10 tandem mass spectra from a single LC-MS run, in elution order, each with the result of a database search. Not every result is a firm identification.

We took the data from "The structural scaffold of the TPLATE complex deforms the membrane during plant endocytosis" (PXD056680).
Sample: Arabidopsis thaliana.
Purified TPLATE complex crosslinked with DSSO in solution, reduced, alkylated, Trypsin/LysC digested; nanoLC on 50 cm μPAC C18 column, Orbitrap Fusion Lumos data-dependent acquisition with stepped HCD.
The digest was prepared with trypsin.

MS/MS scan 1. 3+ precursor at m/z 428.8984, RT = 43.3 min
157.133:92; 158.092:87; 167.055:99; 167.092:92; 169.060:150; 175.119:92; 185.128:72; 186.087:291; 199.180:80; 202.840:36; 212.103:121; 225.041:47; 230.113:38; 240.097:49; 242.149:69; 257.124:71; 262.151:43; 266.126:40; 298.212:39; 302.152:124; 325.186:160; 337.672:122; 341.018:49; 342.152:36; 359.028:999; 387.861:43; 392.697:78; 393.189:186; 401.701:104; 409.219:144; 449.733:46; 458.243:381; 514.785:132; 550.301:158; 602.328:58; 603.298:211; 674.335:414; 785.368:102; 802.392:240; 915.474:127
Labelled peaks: y1 175.119, y2 262.151, y3 409.219, y4 603.298, y4++ 302.152, y5 674.335, y5++ 337.672, y6 802.392, y6++ 401.701, y7 915.474, y7++ 458.243, y8++ 514.785, y9++ 550.301, b2 186.087, b3 257.124, y6-NH3 785.368, y6-H2O++ 392.697, y6-NH3++ 393.189, y7-NH3++ 449.733, b2-NH3 169.060, b3-NH3 240.097, a2 158.092, internal AL-CO 157.133, internal AL 185.128, internal LQ 242.149, internal AH[Carbamidomethyl] 266.126, internal ALL 298.212
Peptide candidates:
* ANALLQAH[Carbamidomethyl]FSR, probable, 90%
Modifications: carbamidomethylation on H8; Matched intensity: 66%

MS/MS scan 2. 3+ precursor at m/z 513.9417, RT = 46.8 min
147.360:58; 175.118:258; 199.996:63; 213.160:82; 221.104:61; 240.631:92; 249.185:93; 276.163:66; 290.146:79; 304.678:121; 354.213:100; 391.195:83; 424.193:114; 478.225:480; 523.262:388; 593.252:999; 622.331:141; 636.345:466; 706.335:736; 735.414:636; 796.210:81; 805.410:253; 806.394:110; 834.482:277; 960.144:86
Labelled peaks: y1 175.118, y2 290.146, y3 391.195, y4 478.225, y5 593.252, y6 706.335, y7 805.410, b4 424.193, b5 523.262, b6 636.345, b7 735.414, b8 834.482, internal VI 213.160
Peptide candidates:
* GTH[Carbamidomethyl]AVIVVIDSTDR, possible, 45%
* [Carbamidomethyl]-GTHAVIVVIDSTDR, unlikely, 25%

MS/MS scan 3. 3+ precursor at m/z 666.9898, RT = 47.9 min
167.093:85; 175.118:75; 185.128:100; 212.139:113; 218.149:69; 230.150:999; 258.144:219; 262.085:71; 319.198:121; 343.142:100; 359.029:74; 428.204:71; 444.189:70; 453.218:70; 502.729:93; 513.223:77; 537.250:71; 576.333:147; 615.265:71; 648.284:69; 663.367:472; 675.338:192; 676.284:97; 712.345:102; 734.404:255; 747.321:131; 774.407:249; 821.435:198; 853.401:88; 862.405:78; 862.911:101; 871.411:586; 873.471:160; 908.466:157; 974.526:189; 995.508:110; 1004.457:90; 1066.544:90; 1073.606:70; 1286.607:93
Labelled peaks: y2 218.149, y3 319.198, y6 576.333, y7 663.367, y8 734.404, y9 821.435, y10 908.466, y11 995.508, y12 1066.544, y14 1286.607, y15++ 712.345, y18++ 871.411, b2 258.144, b9 1004.457, b9++ 502.729, y18-H2O++ 862.405, b10-H2O++ 537.250, a2 230.150, y18-H2O++ isotope 862.911
Peptide candidates:
* [Carbamidomethyl]-SLGNFHGYASSSASGSLTAK, possible, 60%

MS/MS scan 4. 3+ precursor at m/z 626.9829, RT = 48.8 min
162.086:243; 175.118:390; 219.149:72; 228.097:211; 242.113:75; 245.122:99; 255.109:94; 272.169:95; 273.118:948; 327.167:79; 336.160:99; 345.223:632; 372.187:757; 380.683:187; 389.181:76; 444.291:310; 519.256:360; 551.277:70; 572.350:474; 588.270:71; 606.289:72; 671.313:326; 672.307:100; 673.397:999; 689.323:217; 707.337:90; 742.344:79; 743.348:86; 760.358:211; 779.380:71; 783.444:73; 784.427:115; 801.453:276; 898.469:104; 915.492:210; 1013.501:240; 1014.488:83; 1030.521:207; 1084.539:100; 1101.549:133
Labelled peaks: y1 175.118, y3 345.223, y4 444.291, y5 572.350, y6 673.397, y7 801.453, y8 915.492, y9 1030.521, y10 1101.549, y10++ 551.277, b2 273.118, b3 372.187, b4 519.256, b5 606.289, b6 707.337, y7-H2O 783.444, y7-NH3 784.427, y8-NH3 898.469, y9-NH3 1013.501, y10-NH3 1084.539, b2-H2O 255.109, b5-H2O 588.270, b6-H2O 689.323, b7-H2O 760.358, a2 245.122
Peptide candidates:
* [Carbamidomethyl]-SQVFSTAADNQTQVGIR, likely, 75%

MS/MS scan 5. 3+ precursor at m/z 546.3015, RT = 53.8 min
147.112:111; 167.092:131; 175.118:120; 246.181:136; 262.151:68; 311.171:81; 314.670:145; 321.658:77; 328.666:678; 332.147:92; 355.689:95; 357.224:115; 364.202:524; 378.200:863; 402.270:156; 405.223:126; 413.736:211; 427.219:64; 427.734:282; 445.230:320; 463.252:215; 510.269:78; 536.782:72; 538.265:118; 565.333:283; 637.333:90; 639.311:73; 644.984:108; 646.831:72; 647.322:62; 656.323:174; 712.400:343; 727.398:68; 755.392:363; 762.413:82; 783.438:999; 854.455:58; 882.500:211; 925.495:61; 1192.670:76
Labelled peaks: y1 147.112, y2 246.181, y4 402.270, y5 565.333, y6 712.400, y7 783.438, y8 882.500, y11 1192.670, y13++ 762.413, b3 445.230, b5 656.323, b5++ 328.666, b6 755.392, b6++ 378.200, b7 854.455, b7++ 427.734, b8 925.495, b8++ 463.252, b9++ 536.782, b11++ 646.831, b3-H2O 427.219, a6 727.398, internal PNV 311.171, internal H[Carbamidomethyl]H 332.147
Peptide candidates:
* LH[Carbamidomethyl]HPNVVAFYGVVK, unlikely, 35%
* LHH[Carbamidomethyl]PNVVAFYGVVK, unlikely, 30%
* [Carbamidomethyl]-LHHPNVVAFYGVVK, unlikely, 10%

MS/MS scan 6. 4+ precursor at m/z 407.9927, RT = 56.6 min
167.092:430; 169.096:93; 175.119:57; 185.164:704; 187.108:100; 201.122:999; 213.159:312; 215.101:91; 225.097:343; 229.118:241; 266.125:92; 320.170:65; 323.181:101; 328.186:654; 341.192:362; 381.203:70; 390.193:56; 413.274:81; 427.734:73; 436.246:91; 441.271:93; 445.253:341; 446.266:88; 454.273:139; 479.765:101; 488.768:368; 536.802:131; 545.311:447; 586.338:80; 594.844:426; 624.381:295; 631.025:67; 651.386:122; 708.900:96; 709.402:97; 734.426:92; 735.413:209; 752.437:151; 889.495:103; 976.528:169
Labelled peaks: y2 341.192, y3 454.273, y5 624.381, y6 752.437, y7 889.495, y7++ 445.253, y8 976.528, y8++ 488.768, y9++ 545.311, y10++ 594.844, y11++ 651.386, y12++ 708.900, b2 213.159, b3 328.186, b4 441.271, y2-H2O 323.181, y6-NH3 735.413, y8-H2O++ 479.765, y9-NH3++ 536.802, a2 185.164, a4 413.274, internal VD-CO 187.108, internal LS 201.122, internal VD 215.101, internal SH 225.097, internal DI 229.118, internal HQ 266.125, y12++ isotope 709.402
Peptide candidates:
* IVDIVLSHQGIIH[Carbamidomethyl]K, likely, 70%

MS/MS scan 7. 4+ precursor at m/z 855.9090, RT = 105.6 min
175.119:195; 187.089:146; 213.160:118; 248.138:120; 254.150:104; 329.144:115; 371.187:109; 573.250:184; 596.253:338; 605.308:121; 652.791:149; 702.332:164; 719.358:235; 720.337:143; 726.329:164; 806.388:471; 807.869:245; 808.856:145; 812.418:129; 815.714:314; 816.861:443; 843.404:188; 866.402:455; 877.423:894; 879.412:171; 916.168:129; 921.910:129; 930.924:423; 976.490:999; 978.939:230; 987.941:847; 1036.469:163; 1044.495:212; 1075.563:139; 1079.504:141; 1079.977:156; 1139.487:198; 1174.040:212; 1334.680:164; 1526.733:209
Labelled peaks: y5 605.308, y6 719.358, y7 806.388, y8 877.423, y9 976.490, y10 1075.563, b4 329.144, b11++ 596.253, b12++ 652.791, b13++ 702.332, b15++ 816.861, b16++ 866.402, b17++ 930.924, b18++ 987.941, b19++ 1044.495, b23+++ 815.714, b15-H2O++ 807.869, b17-H2O++ 921.910, b18-H2O++ 978.939, b20-NH3++ 1079.504, internal IV 213.160
Peptide candidates:
* EAAGISH[Carbamidomethyl]EDSHIVNDVENISGNVVASNETLDK, unlikely, 15%
* EAAGISHEDSH[Carbamidomethyl]IVNDVENISGNVVASNETLDK, unlikely, 15%

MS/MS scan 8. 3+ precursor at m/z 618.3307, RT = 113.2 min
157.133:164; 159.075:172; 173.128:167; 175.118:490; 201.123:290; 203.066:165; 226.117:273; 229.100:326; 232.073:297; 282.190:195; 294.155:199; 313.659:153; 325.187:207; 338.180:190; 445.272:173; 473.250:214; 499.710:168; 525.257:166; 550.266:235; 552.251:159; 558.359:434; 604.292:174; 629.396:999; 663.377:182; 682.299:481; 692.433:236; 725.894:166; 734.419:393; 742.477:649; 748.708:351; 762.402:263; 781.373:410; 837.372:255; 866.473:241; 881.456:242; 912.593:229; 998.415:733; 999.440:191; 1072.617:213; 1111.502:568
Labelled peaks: y4 445.272, y5 558.359, y6 629.396, y7 742.477, y9 912.593, y10 1072.617, b2 294.155, b5 682.299, b6 781.373, b8 998.415, b8++ 499.710, b9 1111.502
Peptide candidates:
* VH[Carbamidomethyl]VC[Carbamidomethyl]EVC[Carbamidomethyl]GLIAIANLK, possible, 55%
* [Carbamidomethyl]-VHVC[Carbamidomethyl]EVC[Carbamidomethyl]GLIAIANLK, unlikely, 20%

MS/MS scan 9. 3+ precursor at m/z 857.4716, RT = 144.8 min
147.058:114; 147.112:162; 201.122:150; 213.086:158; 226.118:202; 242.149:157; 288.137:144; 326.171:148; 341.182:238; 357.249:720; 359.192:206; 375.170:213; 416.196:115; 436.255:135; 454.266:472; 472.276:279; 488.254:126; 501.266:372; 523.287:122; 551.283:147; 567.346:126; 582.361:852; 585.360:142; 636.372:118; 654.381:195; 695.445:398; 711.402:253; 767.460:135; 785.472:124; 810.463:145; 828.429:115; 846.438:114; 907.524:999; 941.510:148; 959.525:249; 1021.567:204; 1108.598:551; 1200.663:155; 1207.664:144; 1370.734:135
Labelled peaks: none made
Peptide candidates: no confident match

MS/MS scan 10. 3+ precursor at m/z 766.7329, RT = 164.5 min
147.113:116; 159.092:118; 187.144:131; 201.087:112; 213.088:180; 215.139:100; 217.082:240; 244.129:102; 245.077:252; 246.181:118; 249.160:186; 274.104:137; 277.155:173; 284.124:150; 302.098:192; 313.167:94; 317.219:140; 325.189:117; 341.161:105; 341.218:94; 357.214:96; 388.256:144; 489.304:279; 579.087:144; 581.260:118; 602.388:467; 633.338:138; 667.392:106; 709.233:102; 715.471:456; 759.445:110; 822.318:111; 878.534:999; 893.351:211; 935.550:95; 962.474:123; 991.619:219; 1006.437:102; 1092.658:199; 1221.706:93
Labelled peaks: y1 147.113, y2 246.181, y3 317.219, y4 388.256, y5 489.304, y6 602.388, y7 715.471, y8 878.534, y9 991.619, y10 1092.658, y11 1221.706, b2 302.098, b5 709.233, b6 822.318, b7 893.351, b8 1006.437, a2 274.104, internal TI-CO 187.144, internal AE 201.087, internal TI 215.139, internal DE-CO 217.082, internal TAA 244.129, internal DE 245.077, internal IY-CO 249.160, internal IY 277.155, internal ITAA 357.214
Peptide candidates:
* [Carbamidomethyl]-DEYDELALAETIYIITAAVK, unlikely, 35%
* DE[Carbamidomethyl]YDELALAETIYIITAAVK, unlikely, 15%
* DEYDE[Carbamidomethyl]LALAETIYIITAAVK, unlikely, 10%
* D[Carbamidomethyl]EYDELALAETIYIITAAVK, unlikely, 5%